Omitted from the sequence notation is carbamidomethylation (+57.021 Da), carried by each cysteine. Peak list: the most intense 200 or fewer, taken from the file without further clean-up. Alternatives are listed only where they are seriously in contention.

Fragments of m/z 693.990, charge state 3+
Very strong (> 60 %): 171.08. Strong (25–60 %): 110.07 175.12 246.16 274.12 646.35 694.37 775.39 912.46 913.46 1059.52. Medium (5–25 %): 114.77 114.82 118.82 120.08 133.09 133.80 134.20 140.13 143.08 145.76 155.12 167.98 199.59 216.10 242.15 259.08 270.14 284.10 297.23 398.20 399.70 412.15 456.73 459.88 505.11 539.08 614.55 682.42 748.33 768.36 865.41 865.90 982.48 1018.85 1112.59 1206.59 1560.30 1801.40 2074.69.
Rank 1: (+26.02)-SGVQM(+15.99)NTNFFHETGLEAR
Match probability: 0.90
Other possibilities: none
Theoretical neutral mass: 2078.9480 Da | Bonds covered: 11 of 17 | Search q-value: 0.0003 | Measured neutral mass: 2078.948 Da | Residues the ladder does not order: S1-G2, N6-N8, T13-E16
Fragment matches:
175.12  y1
246.16  y2
646.35  y6
775.39  y7
912.46  y8
456.73  y8++
1059.52  y9
1206.59  y10
768.36  y13++
171.08  b2
270.14  b3
398.20  b4
143.08  a2
242.15  a3
216.10  int NT
110.07  H immonium
120.08  F immonium
913.46  y8 isotope

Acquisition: Cleavage enzyme: trypsin. Note that the instrument was Q Exactive.